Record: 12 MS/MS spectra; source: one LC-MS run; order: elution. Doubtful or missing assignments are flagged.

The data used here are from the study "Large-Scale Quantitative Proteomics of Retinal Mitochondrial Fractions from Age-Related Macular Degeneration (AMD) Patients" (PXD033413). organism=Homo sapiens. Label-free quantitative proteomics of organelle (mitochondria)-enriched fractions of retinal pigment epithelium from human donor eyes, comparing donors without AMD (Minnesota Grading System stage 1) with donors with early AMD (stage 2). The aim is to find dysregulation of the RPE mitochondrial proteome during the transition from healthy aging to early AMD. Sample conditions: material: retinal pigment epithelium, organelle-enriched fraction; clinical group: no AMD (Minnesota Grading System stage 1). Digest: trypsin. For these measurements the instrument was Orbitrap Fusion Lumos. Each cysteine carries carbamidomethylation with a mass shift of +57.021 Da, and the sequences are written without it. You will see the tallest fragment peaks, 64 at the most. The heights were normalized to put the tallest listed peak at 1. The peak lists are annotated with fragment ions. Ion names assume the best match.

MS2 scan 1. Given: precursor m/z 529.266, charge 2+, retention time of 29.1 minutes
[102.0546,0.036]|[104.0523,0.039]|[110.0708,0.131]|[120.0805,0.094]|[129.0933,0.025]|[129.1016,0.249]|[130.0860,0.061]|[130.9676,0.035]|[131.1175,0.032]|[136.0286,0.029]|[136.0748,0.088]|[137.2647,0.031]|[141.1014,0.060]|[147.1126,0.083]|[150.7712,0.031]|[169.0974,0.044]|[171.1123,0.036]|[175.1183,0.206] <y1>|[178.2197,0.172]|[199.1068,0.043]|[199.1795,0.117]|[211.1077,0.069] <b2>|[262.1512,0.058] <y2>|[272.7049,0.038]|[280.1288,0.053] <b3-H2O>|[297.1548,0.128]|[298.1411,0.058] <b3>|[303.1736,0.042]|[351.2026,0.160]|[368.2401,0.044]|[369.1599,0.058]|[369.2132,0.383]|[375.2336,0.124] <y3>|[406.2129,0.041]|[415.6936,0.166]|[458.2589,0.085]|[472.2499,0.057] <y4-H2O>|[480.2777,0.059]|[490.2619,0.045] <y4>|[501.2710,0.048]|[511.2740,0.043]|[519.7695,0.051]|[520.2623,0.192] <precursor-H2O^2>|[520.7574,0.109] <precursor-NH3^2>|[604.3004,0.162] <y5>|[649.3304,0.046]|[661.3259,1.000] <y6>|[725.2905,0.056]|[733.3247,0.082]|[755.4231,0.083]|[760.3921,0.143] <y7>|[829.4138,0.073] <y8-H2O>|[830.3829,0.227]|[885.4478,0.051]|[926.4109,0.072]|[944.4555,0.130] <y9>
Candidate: LN[-17.0265]SVGNDLSR, 0.75; else something else, 0.25
Precursor neutral mass: 1056.517 Da

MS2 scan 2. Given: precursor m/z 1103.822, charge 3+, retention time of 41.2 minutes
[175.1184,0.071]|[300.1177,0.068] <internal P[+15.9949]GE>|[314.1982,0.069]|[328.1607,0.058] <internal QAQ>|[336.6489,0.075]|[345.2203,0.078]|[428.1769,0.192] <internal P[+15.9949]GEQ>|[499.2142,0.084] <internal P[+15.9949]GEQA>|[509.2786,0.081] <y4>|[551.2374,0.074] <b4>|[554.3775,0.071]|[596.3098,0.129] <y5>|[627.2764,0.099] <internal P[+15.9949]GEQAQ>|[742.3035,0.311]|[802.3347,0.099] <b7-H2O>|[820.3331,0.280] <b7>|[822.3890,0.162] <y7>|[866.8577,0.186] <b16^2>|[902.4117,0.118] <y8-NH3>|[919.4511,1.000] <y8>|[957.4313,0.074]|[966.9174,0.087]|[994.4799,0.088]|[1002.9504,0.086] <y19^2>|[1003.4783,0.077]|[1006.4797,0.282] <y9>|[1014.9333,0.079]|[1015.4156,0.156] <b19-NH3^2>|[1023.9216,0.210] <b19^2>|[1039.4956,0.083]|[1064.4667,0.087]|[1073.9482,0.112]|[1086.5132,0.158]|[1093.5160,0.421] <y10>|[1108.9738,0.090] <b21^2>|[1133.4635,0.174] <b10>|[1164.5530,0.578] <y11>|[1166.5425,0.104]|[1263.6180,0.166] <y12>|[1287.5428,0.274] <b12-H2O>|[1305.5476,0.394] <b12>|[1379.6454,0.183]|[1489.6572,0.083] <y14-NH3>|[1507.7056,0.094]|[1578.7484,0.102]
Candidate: EFHHGPDPTDTAP[+15.9949]GEQAQDVASSPPESSFQK, 0.35; else something else, 0.65
Precursor neutral mass: 3308.444 Da

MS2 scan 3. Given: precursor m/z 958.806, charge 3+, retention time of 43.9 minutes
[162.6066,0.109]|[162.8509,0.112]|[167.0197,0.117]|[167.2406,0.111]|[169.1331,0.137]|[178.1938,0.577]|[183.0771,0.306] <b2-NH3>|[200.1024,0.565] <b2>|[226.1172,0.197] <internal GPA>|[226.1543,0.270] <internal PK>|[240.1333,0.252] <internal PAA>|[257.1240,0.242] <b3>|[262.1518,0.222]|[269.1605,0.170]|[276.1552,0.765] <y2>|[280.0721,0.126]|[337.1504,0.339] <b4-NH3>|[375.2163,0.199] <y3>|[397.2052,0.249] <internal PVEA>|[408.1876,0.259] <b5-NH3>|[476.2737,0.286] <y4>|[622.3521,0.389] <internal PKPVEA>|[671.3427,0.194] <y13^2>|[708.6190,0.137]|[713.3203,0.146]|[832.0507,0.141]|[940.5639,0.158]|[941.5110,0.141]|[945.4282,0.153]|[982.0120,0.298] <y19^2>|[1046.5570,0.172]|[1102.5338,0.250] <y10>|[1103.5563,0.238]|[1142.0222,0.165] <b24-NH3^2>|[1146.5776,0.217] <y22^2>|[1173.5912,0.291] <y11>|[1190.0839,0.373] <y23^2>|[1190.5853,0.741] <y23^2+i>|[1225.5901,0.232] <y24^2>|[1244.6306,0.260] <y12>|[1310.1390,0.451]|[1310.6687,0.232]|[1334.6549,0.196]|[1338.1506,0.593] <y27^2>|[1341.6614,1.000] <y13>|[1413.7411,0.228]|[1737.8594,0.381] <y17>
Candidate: AQGPAASAEEPKPVEAPAANSD[-18.0106]QTVTVKE, 0.55; else AQGPAASAEEPKPVEAPAANSDQT[-18.0106]VTVKE, 0.20; else AQGPAASAEEPKPVEAPAANS[-18.0106]DQTVTVKE, 0.15
Precursor neutral mass: 2873.396 Da

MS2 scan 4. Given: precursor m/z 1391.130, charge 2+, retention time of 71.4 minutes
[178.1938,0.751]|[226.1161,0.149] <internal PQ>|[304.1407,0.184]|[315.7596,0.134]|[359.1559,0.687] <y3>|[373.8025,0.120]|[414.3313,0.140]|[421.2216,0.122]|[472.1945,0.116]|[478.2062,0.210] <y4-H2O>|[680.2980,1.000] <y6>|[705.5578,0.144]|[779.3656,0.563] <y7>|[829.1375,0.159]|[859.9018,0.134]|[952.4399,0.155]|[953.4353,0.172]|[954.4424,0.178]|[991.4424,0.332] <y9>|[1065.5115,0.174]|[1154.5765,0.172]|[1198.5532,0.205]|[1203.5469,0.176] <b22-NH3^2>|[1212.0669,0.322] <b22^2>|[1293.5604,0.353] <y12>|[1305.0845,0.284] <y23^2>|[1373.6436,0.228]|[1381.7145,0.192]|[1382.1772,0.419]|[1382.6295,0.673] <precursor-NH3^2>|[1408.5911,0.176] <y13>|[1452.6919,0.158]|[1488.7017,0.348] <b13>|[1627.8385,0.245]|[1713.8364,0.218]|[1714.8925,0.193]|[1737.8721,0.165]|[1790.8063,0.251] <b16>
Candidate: ATPYNYPVPVRDDGNMPDVPSHPQD, 0.90
Backbone bonds with an ion: 7 of 24 | Precursor neutral mass: 2780.245 Da | Residues the ladder does not order: A1-T2, P3-D12, G14-M16, P17-D18, P20-H22, P23-D25

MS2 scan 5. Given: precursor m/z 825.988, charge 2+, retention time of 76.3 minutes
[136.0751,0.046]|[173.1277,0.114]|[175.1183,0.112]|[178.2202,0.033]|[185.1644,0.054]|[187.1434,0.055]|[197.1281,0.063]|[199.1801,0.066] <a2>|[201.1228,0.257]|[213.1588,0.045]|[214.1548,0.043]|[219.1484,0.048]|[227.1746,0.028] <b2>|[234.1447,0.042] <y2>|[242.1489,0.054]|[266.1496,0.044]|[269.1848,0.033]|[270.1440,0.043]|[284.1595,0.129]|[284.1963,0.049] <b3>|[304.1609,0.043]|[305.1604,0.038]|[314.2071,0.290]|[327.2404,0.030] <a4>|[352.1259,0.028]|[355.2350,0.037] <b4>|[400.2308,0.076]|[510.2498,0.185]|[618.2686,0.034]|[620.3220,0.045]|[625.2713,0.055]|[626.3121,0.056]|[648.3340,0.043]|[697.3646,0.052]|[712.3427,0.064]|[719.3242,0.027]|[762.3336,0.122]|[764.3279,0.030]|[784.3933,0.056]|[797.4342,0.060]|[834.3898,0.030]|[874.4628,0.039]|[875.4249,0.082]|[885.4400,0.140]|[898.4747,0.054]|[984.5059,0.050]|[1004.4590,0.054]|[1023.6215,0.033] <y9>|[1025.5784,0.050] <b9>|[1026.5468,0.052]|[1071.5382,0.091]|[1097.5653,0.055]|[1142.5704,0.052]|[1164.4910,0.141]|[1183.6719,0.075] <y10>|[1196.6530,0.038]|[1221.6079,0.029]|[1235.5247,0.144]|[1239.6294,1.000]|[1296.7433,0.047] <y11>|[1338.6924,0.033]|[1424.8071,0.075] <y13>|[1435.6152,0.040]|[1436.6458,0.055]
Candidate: LLGALCLQRPPVVSK, 0.80; else something else, 0.20
Precursor neutral mass: 1649.961 Da

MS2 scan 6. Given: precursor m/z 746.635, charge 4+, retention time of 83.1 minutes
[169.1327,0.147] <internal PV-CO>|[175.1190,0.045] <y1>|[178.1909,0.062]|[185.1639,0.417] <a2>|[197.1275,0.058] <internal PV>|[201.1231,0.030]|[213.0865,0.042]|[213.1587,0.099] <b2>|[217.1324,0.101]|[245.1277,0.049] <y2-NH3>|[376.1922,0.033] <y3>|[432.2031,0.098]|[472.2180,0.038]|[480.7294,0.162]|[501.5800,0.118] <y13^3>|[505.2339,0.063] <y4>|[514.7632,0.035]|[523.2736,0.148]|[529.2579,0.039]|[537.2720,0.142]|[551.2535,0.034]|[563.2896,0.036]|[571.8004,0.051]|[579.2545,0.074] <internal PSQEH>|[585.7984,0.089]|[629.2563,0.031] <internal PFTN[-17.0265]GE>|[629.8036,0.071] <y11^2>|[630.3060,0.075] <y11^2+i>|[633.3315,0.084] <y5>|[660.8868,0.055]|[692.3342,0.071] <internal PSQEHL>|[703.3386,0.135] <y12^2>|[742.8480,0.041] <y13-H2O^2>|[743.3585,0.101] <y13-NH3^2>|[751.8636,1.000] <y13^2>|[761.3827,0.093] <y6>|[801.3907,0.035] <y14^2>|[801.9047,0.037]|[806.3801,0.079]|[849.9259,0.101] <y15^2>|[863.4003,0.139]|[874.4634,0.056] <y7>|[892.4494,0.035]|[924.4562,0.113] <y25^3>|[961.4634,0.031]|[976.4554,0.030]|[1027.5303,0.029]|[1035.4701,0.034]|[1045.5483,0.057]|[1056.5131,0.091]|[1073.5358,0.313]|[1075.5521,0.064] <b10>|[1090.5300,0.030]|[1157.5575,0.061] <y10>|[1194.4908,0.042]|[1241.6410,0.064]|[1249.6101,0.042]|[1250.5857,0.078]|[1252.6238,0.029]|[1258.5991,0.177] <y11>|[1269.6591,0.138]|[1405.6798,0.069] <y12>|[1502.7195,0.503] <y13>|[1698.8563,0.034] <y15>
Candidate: VIPSQEHLNGPLPVPFTN[-17.0265]GEIQKENSR, 0.70; else something else, 0.30
Precursor neutral mass: 2982.511 Da

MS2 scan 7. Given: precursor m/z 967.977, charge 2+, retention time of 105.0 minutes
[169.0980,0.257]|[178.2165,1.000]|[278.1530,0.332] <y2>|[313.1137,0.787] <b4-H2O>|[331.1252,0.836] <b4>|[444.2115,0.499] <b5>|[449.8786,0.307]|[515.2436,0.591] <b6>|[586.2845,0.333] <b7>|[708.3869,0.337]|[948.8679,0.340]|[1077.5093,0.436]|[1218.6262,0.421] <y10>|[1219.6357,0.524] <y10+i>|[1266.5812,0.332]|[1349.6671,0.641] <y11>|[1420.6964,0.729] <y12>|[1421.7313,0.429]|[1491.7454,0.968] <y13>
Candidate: [+27.9949]-SGTGIAAMSVMRPEQIMK, 0.35; else something else, 0.65
Precursor neutral mass: 1933.939 Da

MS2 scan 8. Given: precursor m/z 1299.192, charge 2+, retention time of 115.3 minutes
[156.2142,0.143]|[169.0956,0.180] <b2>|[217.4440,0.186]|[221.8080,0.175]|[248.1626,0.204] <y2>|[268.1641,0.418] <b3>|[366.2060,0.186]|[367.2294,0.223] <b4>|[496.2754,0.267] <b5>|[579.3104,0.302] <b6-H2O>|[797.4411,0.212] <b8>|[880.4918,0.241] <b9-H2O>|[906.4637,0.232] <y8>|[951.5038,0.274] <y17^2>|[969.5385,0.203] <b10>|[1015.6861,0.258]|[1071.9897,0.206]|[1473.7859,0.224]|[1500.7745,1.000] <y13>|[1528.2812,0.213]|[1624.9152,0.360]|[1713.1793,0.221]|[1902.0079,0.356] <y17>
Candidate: PAVVETVTTAKPQQIQALMDEVTK, 0.90
Backbone bonds with an ion: 10 of 23 | Precursor neutral mass: 2596.369 Da | Residues the ladder does not order: P1-A2, T6-V7, T9-A10, P12-Q16, A17-V22, T23-K24

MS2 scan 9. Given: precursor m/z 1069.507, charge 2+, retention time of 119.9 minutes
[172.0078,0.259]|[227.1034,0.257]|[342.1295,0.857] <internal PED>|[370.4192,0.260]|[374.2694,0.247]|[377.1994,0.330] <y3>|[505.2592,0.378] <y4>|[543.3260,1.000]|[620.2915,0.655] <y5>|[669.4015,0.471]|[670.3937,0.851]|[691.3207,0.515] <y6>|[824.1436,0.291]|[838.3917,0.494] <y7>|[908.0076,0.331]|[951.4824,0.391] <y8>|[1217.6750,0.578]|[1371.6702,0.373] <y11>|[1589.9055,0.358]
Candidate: VPEDPTQCFLLFAN[+0.9840]QTEK, 0.90
Backbone bonds with an ion: 7 of 17 | Precursor neutral mass: 2136.999 Da | Residues the ladder does not order: V1-Q7, C8-L10, T16-K18

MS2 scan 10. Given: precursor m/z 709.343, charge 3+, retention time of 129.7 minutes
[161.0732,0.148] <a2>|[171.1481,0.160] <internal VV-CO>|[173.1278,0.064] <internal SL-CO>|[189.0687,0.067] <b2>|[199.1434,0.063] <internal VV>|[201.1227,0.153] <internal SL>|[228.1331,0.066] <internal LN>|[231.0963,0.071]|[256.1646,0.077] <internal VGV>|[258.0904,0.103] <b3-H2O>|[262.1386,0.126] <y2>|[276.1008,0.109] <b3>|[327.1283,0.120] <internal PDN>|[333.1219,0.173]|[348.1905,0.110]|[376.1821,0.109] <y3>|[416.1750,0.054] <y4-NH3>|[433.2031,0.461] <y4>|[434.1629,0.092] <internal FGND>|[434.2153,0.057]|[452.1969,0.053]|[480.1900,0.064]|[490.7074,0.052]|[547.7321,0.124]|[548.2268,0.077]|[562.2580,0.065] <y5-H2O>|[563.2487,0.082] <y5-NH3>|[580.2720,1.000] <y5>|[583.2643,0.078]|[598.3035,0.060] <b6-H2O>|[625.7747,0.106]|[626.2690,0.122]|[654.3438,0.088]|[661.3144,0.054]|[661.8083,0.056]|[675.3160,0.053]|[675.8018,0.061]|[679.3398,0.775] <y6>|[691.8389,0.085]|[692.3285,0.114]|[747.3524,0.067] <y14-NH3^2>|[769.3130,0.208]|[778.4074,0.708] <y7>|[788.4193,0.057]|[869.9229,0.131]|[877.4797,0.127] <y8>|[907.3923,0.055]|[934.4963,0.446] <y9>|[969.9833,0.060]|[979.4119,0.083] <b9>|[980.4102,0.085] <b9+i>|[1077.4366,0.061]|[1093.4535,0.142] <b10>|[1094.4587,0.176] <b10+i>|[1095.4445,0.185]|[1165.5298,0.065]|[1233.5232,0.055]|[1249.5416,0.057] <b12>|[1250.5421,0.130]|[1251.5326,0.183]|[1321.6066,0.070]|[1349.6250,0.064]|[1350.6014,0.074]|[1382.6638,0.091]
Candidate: GMSLNLEPDNVGVVVFGNDK with a sodium ion in place of a proton (+21.982 Da) (unlocalised), 0.90
Precursor neutral mass: 2125.007 Da

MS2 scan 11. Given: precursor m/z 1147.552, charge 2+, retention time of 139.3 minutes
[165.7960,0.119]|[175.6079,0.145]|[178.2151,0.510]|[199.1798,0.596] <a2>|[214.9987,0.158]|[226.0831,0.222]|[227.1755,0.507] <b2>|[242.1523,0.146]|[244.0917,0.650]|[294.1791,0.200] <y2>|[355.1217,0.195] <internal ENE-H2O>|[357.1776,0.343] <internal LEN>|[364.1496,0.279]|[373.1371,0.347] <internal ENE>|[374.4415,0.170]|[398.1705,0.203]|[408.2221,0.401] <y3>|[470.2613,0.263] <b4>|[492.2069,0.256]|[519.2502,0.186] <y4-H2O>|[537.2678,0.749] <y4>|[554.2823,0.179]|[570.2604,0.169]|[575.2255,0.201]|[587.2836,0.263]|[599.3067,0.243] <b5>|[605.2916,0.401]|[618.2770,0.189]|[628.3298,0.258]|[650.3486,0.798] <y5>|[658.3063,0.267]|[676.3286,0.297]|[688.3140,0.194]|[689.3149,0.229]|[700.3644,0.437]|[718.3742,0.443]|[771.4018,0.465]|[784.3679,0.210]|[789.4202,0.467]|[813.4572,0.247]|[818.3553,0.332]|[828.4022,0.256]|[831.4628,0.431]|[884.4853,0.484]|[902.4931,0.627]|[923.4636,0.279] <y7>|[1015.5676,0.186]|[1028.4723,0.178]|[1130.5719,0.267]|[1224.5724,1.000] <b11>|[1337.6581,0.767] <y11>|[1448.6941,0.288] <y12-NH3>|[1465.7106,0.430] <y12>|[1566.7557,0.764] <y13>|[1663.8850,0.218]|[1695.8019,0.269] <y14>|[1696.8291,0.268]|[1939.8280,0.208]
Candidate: LLENEETQIN[-17.0265]GFCIIENFK, 0.70; else something else, 0.30
Precursor neutral mass: 2293.089 Da

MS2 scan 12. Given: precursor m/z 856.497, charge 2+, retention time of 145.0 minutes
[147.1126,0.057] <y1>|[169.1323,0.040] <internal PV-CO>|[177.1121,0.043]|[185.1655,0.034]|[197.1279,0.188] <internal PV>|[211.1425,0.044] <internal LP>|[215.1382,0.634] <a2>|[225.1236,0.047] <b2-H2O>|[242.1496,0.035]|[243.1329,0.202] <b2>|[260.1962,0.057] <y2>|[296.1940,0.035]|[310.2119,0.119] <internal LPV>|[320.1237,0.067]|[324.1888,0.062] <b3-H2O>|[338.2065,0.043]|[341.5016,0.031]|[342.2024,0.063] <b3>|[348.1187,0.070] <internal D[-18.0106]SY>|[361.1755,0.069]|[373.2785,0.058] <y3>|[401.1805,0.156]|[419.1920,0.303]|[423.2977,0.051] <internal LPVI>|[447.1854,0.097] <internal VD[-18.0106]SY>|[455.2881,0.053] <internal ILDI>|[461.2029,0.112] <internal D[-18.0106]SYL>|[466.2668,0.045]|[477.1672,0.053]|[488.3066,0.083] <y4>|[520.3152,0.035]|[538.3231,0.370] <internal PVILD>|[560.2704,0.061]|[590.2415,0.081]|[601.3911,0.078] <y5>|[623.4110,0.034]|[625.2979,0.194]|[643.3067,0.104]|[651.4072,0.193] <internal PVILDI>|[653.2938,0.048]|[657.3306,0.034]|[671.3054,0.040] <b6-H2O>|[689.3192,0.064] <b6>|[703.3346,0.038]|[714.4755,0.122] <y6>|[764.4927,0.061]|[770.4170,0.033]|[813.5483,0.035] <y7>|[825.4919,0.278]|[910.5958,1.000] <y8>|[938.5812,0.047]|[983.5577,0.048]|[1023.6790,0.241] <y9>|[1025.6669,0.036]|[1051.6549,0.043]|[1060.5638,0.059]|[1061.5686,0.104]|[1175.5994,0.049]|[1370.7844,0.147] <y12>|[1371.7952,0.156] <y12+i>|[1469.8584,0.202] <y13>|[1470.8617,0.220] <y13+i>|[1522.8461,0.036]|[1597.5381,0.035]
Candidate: EIVD[-18.0106]SYLPVILDIIK, 0.65; else EIVDS[-18.0106]YLPVILDIIK, 0.20
Precursor neutral mass: 1710.979 Da